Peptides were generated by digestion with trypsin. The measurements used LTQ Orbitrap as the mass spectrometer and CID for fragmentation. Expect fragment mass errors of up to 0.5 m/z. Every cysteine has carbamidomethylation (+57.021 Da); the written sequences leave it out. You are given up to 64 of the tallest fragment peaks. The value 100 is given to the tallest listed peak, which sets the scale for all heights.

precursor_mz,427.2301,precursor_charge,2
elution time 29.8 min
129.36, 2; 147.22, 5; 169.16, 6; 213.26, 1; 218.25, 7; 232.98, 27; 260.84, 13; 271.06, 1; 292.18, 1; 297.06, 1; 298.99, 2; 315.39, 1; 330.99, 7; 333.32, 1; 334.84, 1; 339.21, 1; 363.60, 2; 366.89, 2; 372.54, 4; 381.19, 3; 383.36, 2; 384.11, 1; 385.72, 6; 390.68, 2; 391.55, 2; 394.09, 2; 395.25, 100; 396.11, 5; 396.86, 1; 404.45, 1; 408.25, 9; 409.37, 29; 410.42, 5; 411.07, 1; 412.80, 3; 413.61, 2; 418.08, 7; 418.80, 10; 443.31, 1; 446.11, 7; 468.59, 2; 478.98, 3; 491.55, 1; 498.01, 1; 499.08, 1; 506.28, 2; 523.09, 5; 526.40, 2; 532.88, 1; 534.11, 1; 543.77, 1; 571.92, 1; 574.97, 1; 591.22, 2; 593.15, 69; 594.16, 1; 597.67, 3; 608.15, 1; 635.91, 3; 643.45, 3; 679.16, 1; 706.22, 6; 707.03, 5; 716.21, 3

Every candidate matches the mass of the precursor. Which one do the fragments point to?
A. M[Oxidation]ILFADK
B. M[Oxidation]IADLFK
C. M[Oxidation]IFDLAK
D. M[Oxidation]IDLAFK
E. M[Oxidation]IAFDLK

Option: C; peptide: M[Oxidation]IFDLAK.

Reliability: 99%
Fragment matches: 330.99 y3; 446.11 y4; 593.15 y5; 706.22 y6; 260.84 b2; 408.25 b3; 523.09 b4; 232.98 a2; 418.08 precursor-H2O++; 594.16 y5 isotope